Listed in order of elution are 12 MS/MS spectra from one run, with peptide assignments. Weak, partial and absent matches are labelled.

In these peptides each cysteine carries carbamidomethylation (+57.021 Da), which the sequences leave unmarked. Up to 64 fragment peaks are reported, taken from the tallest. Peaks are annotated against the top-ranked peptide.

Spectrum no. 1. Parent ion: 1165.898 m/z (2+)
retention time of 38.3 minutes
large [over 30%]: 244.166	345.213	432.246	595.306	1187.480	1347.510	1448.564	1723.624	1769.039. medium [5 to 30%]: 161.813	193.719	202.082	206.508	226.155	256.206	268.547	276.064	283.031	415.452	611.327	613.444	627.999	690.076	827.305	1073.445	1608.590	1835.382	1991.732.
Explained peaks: 202.08 [b_2] | 226.16 [y_2-18] | 244.17 [y_2] | 276.06 [internal DC] | 345.21 [y_3] | 432.25 [y_4] | 595.31 [y_5] | 1073.45 [y_9] | 1187.48 [y_11] | 1347.51 [y_12] | 1448.56 [y_13] | 1608.59 [y_14] | 1723.62 [y_15]
Candidate: NSDCMDCTCGGCCSAYSTPK
Confidence: very high
Alternative assignments: none
Modifications: only the fixed ones
Calculated mass: 2329.7836 Da
Explained intensity: 63%
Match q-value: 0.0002
Protein: Beta-microseminoprotein (LOC115582171, A0A671UN33)
Neutral mass: 2329.781 Da

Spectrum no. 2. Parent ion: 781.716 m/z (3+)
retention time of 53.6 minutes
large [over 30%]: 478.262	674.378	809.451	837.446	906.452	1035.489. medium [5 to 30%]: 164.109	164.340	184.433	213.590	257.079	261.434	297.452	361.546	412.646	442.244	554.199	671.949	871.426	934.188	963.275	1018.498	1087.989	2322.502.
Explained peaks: 478.26 [y_4] | 674.38 [b_6] | 809.45 [a_7] | 837.45 [b_7] | 906.45 [y_8] | 1035.49 [y_9]
Candidate: RLTTTTYPTDGTEGELETTTR
Confidence: high
Alternative assignments: none
Modifications: none
Calculated mass: 2342.1238 Da
Explained intensity: 43%
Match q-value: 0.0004
Protein: arylamine N-acetyltransferase (A0A671XEL2)
Neutral mass: 2342.126 Da

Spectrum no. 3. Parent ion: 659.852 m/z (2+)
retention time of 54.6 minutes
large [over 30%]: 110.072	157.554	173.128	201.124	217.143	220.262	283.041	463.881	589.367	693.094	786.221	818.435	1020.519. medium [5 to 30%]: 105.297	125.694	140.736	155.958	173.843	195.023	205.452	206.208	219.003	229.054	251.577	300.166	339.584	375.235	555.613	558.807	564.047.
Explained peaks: 173.13 [a_2] | 201.12 [b_2] | 375.24 [y_3] | 589.37 [y_5] | 818.44 [y_7]
Candidate: SLVSNNDTLTVR
Confidence: high
Alternative assignments: none
Modifications: none
Calculated mass: 1317.6888 Da
Explained intensity: 27%
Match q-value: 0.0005
Protein: Acyl-CoA dehydrogenase family member 11 (ACAD11, A0A671WDM7)
Neutral mass: 1317.689 Da

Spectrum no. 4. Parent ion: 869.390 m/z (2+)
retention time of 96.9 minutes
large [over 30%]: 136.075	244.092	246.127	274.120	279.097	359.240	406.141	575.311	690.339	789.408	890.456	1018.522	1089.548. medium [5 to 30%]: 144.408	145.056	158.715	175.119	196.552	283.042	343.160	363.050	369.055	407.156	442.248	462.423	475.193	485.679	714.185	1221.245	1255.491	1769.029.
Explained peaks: 136.08 [Imm-Y] | 175.12 [y_1] | 244.09 [internal DQ] | 279.10 [internal YD] | 359.24 [y_3] | 406.14 [b_3] | 407.16 [internal YDQ] | 575.31 [y_5] | 690.34 [y_6] | 789.41 [y_7] | 890.46 [y_8] | 1018.52 [y_9] | 1089.55 [y_10]
Candidate: [-17.0265]-QMYDQAQTVDTDALR
Confidence: very high
Alternative assignments: none
Modifications: cyclisation to pyroglutamate on the N-terminus
Calculated mass: 1736.7676 Da
Explained intensity: 58%
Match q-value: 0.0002
Neutral mass: 1736.765 Da

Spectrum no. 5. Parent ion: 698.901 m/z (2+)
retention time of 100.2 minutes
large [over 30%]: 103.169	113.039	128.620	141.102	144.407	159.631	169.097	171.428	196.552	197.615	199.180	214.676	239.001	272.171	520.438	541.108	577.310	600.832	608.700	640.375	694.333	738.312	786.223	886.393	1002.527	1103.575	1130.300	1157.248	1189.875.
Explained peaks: 199.18 [a_2] | 272.17 [y_2] | 577.31 [y_11-17^2] | 640.38 [y_6] | 1002.53 [y_9]
Candidate: LLPAFNTPTGIPR
Confidence: high
Alternative assignments: none
Modifications: none
Calculated mass: 1395.7874 Da
Explained intensity: 19%
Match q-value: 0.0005
Protein: alpha-1,2-Mannosidase (MAN1C1, A0A671WNB0)
Neutral mass: 1395.787 Da

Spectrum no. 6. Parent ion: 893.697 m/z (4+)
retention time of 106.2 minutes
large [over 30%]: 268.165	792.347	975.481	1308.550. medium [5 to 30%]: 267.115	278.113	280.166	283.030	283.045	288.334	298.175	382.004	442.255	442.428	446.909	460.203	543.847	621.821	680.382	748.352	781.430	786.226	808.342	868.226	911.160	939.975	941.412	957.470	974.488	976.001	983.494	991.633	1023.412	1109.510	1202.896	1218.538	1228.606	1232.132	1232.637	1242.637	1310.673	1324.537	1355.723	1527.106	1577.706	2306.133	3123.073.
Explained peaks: 267.12 [a_2] | 680.38 [y_6] | 781.43 [y_7] | 939.98 [y_17^2] | 941.41 [b_8] | 974.49 [y_18-18^2] | 983.49 [y_18^2] | 1109.51 [b_10] | 1232.13 [y_23^2] | 1232.64 [y_23^2 M+1]
Candidate: MYGAQIYNPAPVTSLSPTADGKWDVQTPHGTIR
Confidence: low
Alternative assignments: none
Neutral mass: 3570.759 Da

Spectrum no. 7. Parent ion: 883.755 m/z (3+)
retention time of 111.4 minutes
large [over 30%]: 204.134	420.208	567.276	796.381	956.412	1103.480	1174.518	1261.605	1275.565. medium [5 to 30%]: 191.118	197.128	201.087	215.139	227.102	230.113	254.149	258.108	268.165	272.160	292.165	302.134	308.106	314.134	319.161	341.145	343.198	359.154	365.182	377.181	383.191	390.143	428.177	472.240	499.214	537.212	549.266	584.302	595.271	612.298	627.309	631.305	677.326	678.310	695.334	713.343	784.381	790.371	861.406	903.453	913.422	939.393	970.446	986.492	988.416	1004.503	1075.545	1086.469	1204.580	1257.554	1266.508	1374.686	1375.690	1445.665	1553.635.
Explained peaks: 197.13 [internal IT-18] | 201.09 [internal AE] | 204.13 [y_2] | 215.14 [internal IT] | 227.10 [internal PE] | 230.11 [internal TQ] | 254.15 [internal GIT-18] | 258.11 [internal AEG] | 272.16 [internal GIT] | 292.17 [b_2] | 302.13 [y_3-17] | 308.11 [internal FC] | 314.13 [internal PES] | 319.16 [y_3] | 343.20 [internal GITA] | 359.15 [internal TAEG] | 377.18 [internal TQF] | 390.14 [internal CTQ] | 420.21 [y_4] | 428.18 [internal PESN] | 499.21 [internal PESNA] | 537.21 [internal FCTQ] | 549.27 [y_5-18] | 567.28 [y_5] | 612.30 [internal PESNAI] | 631.31 [b_12^2] | 677.33 [y_6-18] | 678.31 [y_6-17] | 695.33 [y_6] | 790.37 [b_7] | 796.38 [y_7] | 903.45 [b_8] | 939.39 [y_8-17] | 956.41 [y_8] | 986.49 [b_9-18] | 1004.50 [b_9] | 1075.55 [b_10] | 1103.48 [y_9] | 1174.52 [y_10] | 1204.58 [b_11] | 1257.55 [y_11-18] | 1261.61 [b_12] | 1275.57 [y_11] | 1374.69 [b_13] | 1375.69 [b_13 M+1] | 1445.67 [y_13]
Candidate: YKPESNAITAEGITAFCTQFTDGK
Confidence: very high
Alternative assignments: none
Modifications: only the fixed ones
Calculated mass: 2648.2428 Da
Explained intensity: 88%
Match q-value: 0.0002
Protein: Protein disulfide-isomerase (P4HB, A0A671TNP4)
Neutral mass: 2648.243 Da

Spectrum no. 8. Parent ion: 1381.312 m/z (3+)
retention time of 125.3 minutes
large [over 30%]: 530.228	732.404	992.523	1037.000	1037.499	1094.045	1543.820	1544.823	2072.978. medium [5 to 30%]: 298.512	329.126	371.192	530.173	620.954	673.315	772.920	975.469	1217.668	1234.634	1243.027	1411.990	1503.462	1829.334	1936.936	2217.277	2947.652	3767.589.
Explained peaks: 329.13 [internal ACP] | 371.19 [b_4] | 530.17 [internal PDDSD] | 530.23 [internal PVSMD] | 732.40 [y_7] | 992.52 [y_9] | 1037.00 [y_20^2] | 1037.50 [y_20^2 M+1] | 1217.67 [y_11] | 1543.82 [y_15] | 1544.82 [y_15 M+1] | 2072.98 [y_20]
Candidate: SSPVSMDYSNFGTAACPAIIPDDSDPASAPKPYPQFVGGK
Confidence: low
Alternative assignments: none
Neutral mass: 4140.914 Da

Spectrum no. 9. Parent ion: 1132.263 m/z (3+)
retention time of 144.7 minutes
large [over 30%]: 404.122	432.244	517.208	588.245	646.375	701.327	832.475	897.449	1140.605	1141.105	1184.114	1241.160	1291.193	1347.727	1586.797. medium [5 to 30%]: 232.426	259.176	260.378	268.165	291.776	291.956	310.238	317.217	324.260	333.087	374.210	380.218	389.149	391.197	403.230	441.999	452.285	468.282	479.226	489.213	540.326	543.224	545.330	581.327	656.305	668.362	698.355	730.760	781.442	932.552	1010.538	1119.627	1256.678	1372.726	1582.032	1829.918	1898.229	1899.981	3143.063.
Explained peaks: 268.17 [internal PGL] | 317.22 [y_3] | 333.09 [internal GCD] | 389.15 [internal CDL] | 404.12 [internal AGCD] | 432.24 [y_4] | 452.29 [internal PGLLA] | 545.33 [y_5] | 581.33 [internal PGLLAE] | 588.25 [b_6] | 646.38 [y_6] | 701.33 [b_7] | 832.48 [y_8] | 897.45 [b_9-18] | 1010.54 [b_10-18] | 1119.63 [y_11] | 1140.61 [y_22^2] | 1141.11 [y_22^2 M+1] | 1184.11 [y_23^2] | 1256.68 [y_12] | 1291.19 [y_25^2] | 1347.73 [y_26^2] | 1586.80 [y_15]
Candidate: ALAGCDLLTISPGLLAELSQDHSTVSVTLDVAK
Confidence: high
Alternative assignments: none
Modifications: only the fixed ones
Calculated mass: 3393.7701 Da
Explained intensity: 60%
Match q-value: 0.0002
Protein: Transaldolase (TALDO1, A0A671TRA6)
Neutral mass: 3393.767 Da

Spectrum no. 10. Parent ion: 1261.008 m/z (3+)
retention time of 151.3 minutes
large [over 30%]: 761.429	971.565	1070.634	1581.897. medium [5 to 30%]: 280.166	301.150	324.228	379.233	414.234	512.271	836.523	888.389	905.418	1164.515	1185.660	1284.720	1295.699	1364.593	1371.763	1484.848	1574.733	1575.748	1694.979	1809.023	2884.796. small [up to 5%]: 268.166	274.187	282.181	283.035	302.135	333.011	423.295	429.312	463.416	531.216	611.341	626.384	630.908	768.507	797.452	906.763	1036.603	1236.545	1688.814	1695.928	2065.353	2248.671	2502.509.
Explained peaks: 274.19 [y_2] | 301.15 [internal SVN] | 302.14 [internal SVD] | 324.23 [internal PLL] | 414.23 [internal SVNL] | 423.30 [internal PLLV] | 512.27 [internal PLSVD] | 611.34 [internal PLSVDV] | 761.43 [y_6] | 888.39 [b_9-17] | 905.42 [b_9] | 971.57 [y_8] | 1070.63 [y_9] | 1164.52 [b_11] | 1185.66 [y_10] | 1284.72 [y_11] | 1364.59 [b_13] | 1371.76 [y_12] | 1484.85 [y_13] | 1574.73 [b_15] | 1575.75 [b_15 M+1] | 1581.90 [y_14] | 1694.98 [y_15] | 1809.02 [y_16]
Candidate: AVGMFNDGICVAEPLLVSVNLPLSVDVPLPYQVVR
Confidence: high
Alternative assignments: none
Modifications: only the fixed ones
Calculated mass: 3779.9994 Da
Explained intensity: 79%
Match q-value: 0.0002
Protein: Complement component 5 (c5, A0A671TKG8)
Neutral mass: 3780.002 Da

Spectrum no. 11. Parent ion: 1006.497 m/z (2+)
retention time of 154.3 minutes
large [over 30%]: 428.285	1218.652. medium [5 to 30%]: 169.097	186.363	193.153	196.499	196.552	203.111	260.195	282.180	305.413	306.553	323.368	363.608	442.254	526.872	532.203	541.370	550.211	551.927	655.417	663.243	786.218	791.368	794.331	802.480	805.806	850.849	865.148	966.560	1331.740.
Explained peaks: 169.10 [internal PA] | 260.20 [y_2] | 282.18 [internal IPA] | 428.29 [y_4] | 532.20 [b_5-18] | 541.37 [y_5] | 550.21 [b_5] | 655.42 [y_6] | 663.24 [b_6-18] | 794.33 [b_7] | 802.48 [y_7] | 1218.65 [y_11] | 1331.74 [y_12]
Candidate: DGFTEMLGDLMFNIPAIK
Confidence: high
Alternative assignments: none
Modifications: none
Calculated mass: 2010.9795 Da
Explained intensity: 60%
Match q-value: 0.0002
Neutral mass: 2010.979 Da

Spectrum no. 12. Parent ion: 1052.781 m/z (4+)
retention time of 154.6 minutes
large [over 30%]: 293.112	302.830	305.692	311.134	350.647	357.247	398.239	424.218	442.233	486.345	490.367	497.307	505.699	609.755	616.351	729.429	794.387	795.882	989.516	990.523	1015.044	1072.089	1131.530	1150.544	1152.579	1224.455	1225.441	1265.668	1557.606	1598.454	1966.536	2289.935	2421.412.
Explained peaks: 357.25 [y_3] | 398.24 [b_4] | 497.31 [b_5] | 616.35 [y_5] | 729.43 [y_6] | 989.52 [y_8] | 990.52 [y_8 M+1] | 1152.58 [y_9] | 1265.67 [y_10]
Candidate: GLNLVGCDLVEVSPPYDTTGNTALTGANLLYEMLCVLPK
Confidence: low
Alternative assignments: none
Neutral mass: 4207.095 Da

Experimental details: Source organism: Sparus aurata. Experimental condition: material: liver; trial: net handling; time: 45 days. Proteins were cut into peptides with trypsin. Measured on Q Exactive.